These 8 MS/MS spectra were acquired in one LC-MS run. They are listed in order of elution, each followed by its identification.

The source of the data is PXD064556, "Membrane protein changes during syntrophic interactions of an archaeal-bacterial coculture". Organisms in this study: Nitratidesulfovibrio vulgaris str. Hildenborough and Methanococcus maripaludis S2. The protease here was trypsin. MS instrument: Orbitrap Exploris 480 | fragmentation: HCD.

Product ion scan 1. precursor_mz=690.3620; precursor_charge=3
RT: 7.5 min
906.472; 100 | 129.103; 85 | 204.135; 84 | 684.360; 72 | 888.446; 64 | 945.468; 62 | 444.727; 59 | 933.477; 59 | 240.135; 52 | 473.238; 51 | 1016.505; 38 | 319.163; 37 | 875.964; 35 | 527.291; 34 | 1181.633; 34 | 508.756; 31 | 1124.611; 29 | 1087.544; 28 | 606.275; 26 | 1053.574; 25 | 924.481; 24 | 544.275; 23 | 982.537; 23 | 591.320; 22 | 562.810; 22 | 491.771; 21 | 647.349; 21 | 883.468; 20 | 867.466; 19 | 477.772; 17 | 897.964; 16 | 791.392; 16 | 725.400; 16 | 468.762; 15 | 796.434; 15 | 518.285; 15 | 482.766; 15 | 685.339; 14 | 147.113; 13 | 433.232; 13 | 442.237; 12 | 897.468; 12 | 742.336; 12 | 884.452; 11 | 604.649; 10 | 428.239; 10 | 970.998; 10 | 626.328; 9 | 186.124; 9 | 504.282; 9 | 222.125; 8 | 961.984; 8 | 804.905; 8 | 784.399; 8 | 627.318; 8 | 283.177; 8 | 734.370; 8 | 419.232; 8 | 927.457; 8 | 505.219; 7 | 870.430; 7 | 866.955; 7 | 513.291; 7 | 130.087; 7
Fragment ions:
- 147.113: y(1) +K
- 204.135: y(2) +G
- 319.163: y(3) +D
- 606.275: y(6) +TAD
- 734.370: y(7) +K
- 791.392: y(8) +G
- 888.446: y(9) +P
- 444.727: y(9)++
- 945.468: y(10) +G
- 473.238: y(10)++
- 1016.505: y(11) +A
- 508.756: y(11)++
- 1087.544: y(12) +A
- 544.275: y(12)++
- 906.472: y(19)++
- 604.649: y(19)+++
- 647.349: y(20)+++ +K
- 784.399: b(7)
- 883.468: b(8) +V
- 982.537: b(9) +V
- 491.771: b(9)++
- 1053.574: b(10) +A
- 527.291: b(10)++
- 1124.611: b(11) +A
- 562.810: b(11)++
- 1181.633: b(12) +G
- 591.320: b(12)++
- 875.964: b(18)++
- 933.477: b(19)++ +D
- 961.984: b(20)++ +G
- 129.103: y(1)-H2O
- 130.087: y(1)-NH3
- 186.124: y(2)-H2O
- 870.430: y(9)-H2O
- 927.457: y(10)-H2O
- 897.468: y(19)-H2O++
- 897.964: y(19)-NH3++
- 240.135: b(2)-H2O
- 433.232: b(8)-H2O++
- 482.766: b(9)-H2O++
- 518.285: b(10)-H2O++
- 866.955: b(18)-H2O++
- 684.360: precursor-H2O+++
- 283.177: int. PGK
- 626.328: int. PSRGEV
Match: EKPSRGEVVAAGPGKTADDGK
Match confidence: 0.99
Modifications: none
Formula: C86H145N27O32
Precursor mass error: +4.5 ppm
Explained intensity: 85%
Order taken from the database: P3-E7, T16-D18

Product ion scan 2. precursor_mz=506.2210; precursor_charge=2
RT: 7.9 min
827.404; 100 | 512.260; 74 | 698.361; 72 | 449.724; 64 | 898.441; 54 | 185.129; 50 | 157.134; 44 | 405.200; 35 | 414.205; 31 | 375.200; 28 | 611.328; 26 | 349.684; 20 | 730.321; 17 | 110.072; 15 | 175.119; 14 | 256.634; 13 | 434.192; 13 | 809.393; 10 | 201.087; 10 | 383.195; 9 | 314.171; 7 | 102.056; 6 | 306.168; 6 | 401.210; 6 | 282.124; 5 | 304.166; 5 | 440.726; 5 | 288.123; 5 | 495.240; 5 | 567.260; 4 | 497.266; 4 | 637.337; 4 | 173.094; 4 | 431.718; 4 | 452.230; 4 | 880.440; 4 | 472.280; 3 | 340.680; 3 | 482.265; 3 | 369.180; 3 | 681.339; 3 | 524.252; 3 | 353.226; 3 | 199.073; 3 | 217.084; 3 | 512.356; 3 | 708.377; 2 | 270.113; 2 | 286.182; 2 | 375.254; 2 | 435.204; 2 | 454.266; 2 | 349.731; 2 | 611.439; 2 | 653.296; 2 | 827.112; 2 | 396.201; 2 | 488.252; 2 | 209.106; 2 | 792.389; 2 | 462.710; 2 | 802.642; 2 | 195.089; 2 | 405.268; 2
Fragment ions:
- 175.119: y(1) +R
- 452.230: y(3) +NY
- 567.260: y(4) +D
- 730.321: y(5) +Y
- 434.192: y(6)++ +H
- 462.710: y(7)++ +G
- 282.124: b(3) +SGH
- 435.204: y(3)-NH3
- 110.072: imm. H
Match: SGHYDNYR
Match confidence: 0.90
Modifications: none
Formula: C43H58N14O15
Precursor mass error: +6.8 ppm
Explained intensity: 9%
Order taken from the database: N6-Y7
Likely co-fragmented peptide: LAESVHAER [z=2] - b(2) 185.129, y(2) 304.166, b(3) 314.171, y(3) 375.200, b(4) 401.210, y(4) 512.260, y(5) 611.328, b(6) 637.337, y(6) 698.361, b(7) 708.377, y(7) 827.404, y(8) 898.441

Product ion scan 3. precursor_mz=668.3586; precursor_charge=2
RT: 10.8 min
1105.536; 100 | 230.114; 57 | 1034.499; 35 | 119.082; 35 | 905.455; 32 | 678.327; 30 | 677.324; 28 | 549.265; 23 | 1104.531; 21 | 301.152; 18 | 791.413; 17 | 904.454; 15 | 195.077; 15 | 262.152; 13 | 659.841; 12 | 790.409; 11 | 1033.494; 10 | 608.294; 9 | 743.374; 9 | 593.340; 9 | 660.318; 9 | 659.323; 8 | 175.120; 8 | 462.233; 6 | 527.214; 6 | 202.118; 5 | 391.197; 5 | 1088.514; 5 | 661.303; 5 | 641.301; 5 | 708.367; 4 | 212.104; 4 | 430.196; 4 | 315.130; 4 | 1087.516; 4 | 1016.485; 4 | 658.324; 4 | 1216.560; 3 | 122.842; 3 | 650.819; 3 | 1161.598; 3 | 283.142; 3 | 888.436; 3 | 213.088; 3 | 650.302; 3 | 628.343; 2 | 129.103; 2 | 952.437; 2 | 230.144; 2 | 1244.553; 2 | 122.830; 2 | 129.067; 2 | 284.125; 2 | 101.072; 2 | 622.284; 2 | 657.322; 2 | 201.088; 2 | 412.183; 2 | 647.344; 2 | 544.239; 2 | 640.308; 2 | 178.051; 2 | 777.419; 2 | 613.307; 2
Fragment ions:
- 175.120: y(1) +R
- 593.340: y(5)
- 708.367: y(6) +D
- 952.437: y(8) +ED
- 628.343: b(5)
- 743.374: b(6) +D
- 1161.598: b(10)
- 659.841: precursor-NH3++
Match: KVREDDLYAAR
Match confidence: 0.90
Modifications: none
Formula: C57H94N18O19
Precursor mass error: +6.3 ppm
Explained intensity: 8%
Order taken from the database: K1-R3, E4-D5, L7-A10
Likely co-fragmented peptide: TQAENLQSAESR [z=2] - b(2) 230.114, y(2) 262.152, b(3) 301.152, y(3) 391.197, b(4) 430.196, y(4) 462.233, b(5) 544.239, y(5) 549.265, b(6) 657.322, y(6) 677.324, y(7) 790.409, y(8) 904.454, y(9) 1033.494, y(10) 1104.531

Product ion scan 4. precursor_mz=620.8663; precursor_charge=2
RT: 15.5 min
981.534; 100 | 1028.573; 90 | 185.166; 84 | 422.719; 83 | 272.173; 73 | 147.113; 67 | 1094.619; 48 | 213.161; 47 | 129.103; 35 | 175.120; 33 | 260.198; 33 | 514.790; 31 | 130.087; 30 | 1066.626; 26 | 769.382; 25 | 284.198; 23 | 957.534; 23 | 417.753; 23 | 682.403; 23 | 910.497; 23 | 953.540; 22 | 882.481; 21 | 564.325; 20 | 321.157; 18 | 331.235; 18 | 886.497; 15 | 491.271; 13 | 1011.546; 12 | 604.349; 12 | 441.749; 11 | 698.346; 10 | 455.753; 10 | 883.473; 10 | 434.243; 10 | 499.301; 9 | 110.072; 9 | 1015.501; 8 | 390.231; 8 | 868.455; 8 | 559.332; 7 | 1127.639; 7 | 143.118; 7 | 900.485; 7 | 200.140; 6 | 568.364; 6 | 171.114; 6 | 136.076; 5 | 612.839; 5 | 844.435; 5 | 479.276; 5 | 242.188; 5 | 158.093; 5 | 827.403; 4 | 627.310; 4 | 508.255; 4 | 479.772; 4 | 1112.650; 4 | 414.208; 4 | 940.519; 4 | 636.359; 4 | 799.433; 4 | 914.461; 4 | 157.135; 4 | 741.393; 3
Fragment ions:
- 147.113: y(1) +K
- 260.198: y(2) +I
- 331.235: y(3) +A
- 559.332: y(5) +PM
- 886.497: y(8) +GRN
- 957.534: y(9) +A
- 479.276: y(9)++
- 1028.573: y(10) +A
- 514.790: y(10)++
- 1127.639: y(11) +V
- 564.325: y(11)++
- 213.161: b(2) +LV
- 284.198: b(3) +A
- 568.364: b(6) +AGR
- 682.403: b(7) +N
- 390.231: b(8)++ +P
- 910.497: b(9) +M
- 455.753: b(9)++
- 981.534: b(10) +A
- 491.271: b(10)++
- 1094.619: b(11) +I
- 129.103: y(1)-H2O
- 130.087: y(1)-NH3
- 242.188: y(2)-H2O
- 1011.546: y(10)-NH3
- 185.166: a(2)
- 953.540: a(10)
- 1066.626: a(11)
- 143.118: int. VA-CO
- 171.114: int. VA
Match: LVAAGRNPMAIK
Match confidence: 0.99
Modifications: none
Formula: C54H97N17O14S
Precursor mass error: +4.7 ppm
Explained intensity: 65%
Order taken from the database: G5-R6

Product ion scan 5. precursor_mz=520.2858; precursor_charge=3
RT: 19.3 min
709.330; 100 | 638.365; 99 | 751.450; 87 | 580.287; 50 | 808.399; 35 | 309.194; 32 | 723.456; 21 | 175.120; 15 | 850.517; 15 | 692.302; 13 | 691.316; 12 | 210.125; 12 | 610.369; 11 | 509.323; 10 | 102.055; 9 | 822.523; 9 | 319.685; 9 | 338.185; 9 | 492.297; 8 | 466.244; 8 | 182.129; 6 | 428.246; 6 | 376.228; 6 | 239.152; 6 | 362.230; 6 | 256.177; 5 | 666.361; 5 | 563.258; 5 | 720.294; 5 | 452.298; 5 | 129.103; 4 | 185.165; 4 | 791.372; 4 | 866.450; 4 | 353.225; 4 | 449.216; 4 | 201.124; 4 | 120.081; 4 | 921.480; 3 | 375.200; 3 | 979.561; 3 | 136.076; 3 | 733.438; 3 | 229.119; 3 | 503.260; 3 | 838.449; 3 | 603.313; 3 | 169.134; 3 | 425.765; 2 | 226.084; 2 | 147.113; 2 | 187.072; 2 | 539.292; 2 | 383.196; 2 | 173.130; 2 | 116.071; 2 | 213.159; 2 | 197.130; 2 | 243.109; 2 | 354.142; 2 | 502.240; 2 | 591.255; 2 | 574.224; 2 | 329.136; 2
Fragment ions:
- 175.120: y(1) +R
- 338.185: y(2) +Y
- 466.244: y(3) +Q
- 580.287: y(4) +N
- 709.330: y(5) +E
- 808.399: y(6) +V
- 921.480: y(7) +L
- 256.177: b(2) +VR
- 452.298: b(4) +PV
- 509.323: b(5) +G
- 638.365: b(6) +E
- 319.685: b(6)++
- 751.450: b(7) +L
- 376.228: b(7)++
- 850.517: b(8) +V
- 425.765: b(8)++
- 979.561: b(9) +E
- 449.216: y(3)-NH3
- 563.258: y(4)-NH3
- 691.316: y(5)-H2O
- 692.302: y(5)-NH3
- 791.372: y(6)-NH3
- 239.152: b(2)-NH3
- 492.297: b(5)-NH3
- 733.438: b(7)-H2O
- 610.369: a(6)
- 723.456: a(7)
- 822.523: a(8)
- 169.134: int. PV-CO
- 185.165: int. LV-CO
- 187.072: int. GE
- 197.130: int. PV
- 201.124: int. VE-CO
- 213.159: int. LV
- 229.119: int. VE
- 243.109: int. NQ
- 383.196: int. PVGE
- 102.055: imm. E
- 136.076: imm. Y
Match: VRPVGELVENQYR
Match confidence: 0.99
Modifications: none
Formula: C68H111N21O21
Precursor mass error: +5.9 ppm
Explained intensity: 83%
Order taken from the database: V1-R2, P3-V4

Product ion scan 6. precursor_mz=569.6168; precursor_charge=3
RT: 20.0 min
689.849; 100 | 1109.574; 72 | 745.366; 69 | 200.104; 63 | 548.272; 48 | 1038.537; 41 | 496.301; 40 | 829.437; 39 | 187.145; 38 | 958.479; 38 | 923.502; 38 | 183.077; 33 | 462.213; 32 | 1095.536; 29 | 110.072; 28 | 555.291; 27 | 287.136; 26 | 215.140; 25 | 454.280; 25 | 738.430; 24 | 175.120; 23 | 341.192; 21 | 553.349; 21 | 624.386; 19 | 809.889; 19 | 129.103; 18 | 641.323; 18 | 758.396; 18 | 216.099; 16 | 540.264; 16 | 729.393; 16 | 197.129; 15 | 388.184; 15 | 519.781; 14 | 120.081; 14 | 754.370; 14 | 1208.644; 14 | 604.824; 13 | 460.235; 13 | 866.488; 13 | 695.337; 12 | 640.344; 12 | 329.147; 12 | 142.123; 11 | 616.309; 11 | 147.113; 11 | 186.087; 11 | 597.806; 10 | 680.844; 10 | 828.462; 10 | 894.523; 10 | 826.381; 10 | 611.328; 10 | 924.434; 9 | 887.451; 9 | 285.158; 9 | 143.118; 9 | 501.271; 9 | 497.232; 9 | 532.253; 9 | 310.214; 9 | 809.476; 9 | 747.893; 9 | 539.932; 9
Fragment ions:
- 175.120: y(1) +R
- 496.301: y(4) +HAL
- 611.328: y(5) +D
- 758.396: y(6) +F
- 829.437: y(7) +A
- 958.479: y(8) +E
- 1095.536: y(9) +H
- 548.272: y(9)++
- 597.806: y(10)++ +V
- 641.323: y(11)++ +S
- 689.849: y(12)++ +P
- 460.235: y(12)+++
- 754.370: y(13)++ +E
- 200.104: b(2) +AQ
- 329.147: b(3) +E
- 680.844: y(12)-H2O++
- 745.366: y(13)-H2O++
- 809.889: y(14)-NH3++
- 183.077: b(2)-NH3
- 110.072: imm. H
- 120.081: imm. F
Match: AQEPSVHEAFDHALR
Match confidence: 0.99
Modifications: none
Formula: C74H111N23O24
Precursor mass error: +6.6 ppm
Explained intensity: 46%
Order taken from the database: A1-Q2, H12-L14
Likely co-fragmented peptide: ITTNAVADGGANAVLGHK [z=3] - y(1) 147.113, b(2) 215.140, y(3) 341.192, y(4) 454.280, b(5) 501.271, y(5) 553.349, y(6) 624.386, y(7) 738.430, y(9) 866.488, y(11) 1038.537, y(12) 1109.574, y(13) 1208.644

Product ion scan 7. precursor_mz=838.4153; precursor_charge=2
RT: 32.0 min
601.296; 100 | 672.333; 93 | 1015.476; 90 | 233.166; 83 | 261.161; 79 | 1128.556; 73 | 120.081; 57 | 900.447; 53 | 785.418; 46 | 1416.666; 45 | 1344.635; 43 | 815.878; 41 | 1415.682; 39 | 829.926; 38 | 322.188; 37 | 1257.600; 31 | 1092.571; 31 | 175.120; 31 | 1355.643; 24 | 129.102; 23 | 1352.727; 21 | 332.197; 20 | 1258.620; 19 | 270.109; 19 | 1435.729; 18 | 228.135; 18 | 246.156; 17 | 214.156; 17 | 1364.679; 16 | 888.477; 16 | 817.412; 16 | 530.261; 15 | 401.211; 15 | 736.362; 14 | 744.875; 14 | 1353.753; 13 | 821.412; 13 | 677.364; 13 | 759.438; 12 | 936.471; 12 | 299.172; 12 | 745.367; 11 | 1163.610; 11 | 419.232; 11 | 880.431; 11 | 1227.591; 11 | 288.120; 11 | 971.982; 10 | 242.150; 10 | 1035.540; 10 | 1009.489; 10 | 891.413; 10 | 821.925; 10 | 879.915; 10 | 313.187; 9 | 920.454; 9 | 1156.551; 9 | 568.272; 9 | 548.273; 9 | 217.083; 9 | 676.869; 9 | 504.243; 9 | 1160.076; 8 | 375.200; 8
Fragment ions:
- 175.120: y(1) +R
- 246.156: y(2) +A
- 375.200: y(3) +E
- 504.243: y(4) +E
- 601.296: y(5) +P
- 672.333: y(6) +A
- 785.418: y(7) +I
- 900.447: y(8) +D
- 1015.476: y(9) +D
- 1128.556: y(10) +L
- 1257.600: y(11) +E
- 1344.635: y(12) +S
- 1415.682: y(13) +A
- 261.161: b(2) +FL
- 332.197: b(3) +A
- 419.232: b(4) +S
- 548.273: b(5) +E
- 891.413: b(8) +LDD
- 530.261: b(5)-H2O
- 233.166: a(2)
- 217.083: int. SE
- 270.109: int. ASE-H2O
- 288.120: int. ASE
- 120.081: imm. F
Match: FLASELDDIAPEEAR
Match confidence: 0.99
Modifications: none
Formula: C73H114N18O27
Precursor mass error: +3.6 ppm
Explained intensity: 59%
Order taken from the database: F1-L2
Likely co-fragmented peptide: QIASNAGFEGSIVVER [z=2] - b(2) 242.150, b(3) 313.187, y(7) 759.438, y(8) 888.477, y(10) 1092.571, y(11) 1163.610, y(13) 1364.679, y(14) 1435.729

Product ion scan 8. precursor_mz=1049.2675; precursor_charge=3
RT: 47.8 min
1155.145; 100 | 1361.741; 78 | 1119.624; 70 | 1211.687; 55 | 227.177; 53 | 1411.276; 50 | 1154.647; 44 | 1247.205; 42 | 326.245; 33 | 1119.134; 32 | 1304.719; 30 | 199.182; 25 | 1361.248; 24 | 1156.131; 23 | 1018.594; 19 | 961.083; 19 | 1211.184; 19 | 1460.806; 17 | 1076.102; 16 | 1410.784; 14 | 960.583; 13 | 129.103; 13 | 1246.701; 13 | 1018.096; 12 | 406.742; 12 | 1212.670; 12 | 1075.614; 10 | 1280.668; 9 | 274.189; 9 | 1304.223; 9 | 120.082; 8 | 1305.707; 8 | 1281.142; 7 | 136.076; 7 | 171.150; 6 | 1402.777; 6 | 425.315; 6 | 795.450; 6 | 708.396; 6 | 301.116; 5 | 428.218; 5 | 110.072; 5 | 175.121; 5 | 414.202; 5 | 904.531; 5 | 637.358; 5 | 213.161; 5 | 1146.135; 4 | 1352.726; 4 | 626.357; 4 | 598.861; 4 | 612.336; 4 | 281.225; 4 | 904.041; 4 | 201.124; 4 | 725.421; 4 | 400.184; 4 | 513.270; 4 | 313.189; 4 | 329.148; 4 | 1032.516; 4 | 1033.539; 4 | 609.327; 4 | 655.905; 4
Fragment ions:
- 175.121: y(1) +R
- 274.189: y(2) +V
- 406.742: y(7)++
- 598.861: y(11)++
- 904.041: y(16)++
- 960.583: y(17)++ +L
- 1018.096: y(18)++ +D
- 1075.614: y(19)++ +D
- 1119.134: y(20)++ +S
- 1154.647: y(21)++ +A
- 1211.184: y(22)++ +L
- 1246.701: y(23)++ +A
- 1304.223: y(24)++ +D
- 1361.248: y(25)++ +N
- 1410.784: y(26)++ +V
- 227.177: b(2) +LL
- 326.245: b(3) +V
- 425.315: b(4) +V
- 725.421: b(7) +NDA
- 795.450: y(7)-NH3
- 1146.135: y(21)-NH3++
- 1352.726: y(25)-NH3++
- 637.358: b(6)-NH3
- 708.396: b(7)-NH3
- 199.182: a(2)
- 301.116: int. NDA
- 313.189: int. VVN
- 329.148: int. VND
- 400.184: int. VNDA
- 414.202: int. NDAL
- 428.218: int. VVND
- 961.083: y(17)++ isotope
- 1018.594: y(18)++ isotope
- 1155.145: y(21)++ isotope
Match: LLVVNDALASDDLQQQIISLAIPGRVEVR
Match confidence: 0.99
Modifications: none
Formula: C138H237N39O44
Precursor mass error: +9.5 ppm
Explained intensity: 51%
Order taken from the database: Q14-I18, S19-I22, P23-E27